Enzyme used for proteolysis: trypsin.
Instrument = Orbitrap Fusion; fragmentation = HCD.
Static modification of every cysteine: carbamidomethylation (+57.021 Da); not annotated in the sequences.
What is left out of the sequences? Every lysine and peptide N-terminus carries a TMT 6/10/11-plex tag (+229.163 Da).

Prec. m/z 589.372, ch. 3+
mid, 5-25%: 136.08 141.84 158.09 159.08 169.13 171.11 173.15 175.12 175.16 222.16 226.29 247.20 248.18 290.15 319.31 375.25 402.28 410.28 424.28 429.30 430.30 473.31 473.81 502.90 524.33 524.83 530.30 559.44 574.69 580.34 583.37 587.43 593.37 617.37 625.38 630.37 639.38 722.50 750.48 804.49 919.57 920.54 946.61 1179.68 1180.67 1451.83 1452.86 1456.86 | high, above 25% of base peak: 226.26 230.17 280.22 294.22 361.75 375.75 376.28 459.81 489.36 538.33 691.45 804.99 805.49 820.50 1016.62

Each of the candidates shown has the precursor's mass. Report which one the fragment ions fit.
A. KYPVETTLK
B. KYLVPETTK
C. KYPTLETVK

(A)

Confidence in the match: 99%
What each peak is: 376.28 y1; 489.36 y2; 691.45 y4; 820.50 y5; 919.57 y6; 1016.62 y7; 1179.68 y8; 587.43 b1; 294.22 b1^2+; 750.48 b2; 375.75 b2^2+; 424.28 b3^2+; 946.61 b4; 473.81 b4^2+; 538.33 b5^2+; 639.38 b7^2+; 580.34 b6-NH3^2+; 630.37 b7-H2O^2+; 559.44 a1; 722.50 a2; 583.37 precursor-H2O^3+; 136.08 immonium Y; 230.17 cleaved tag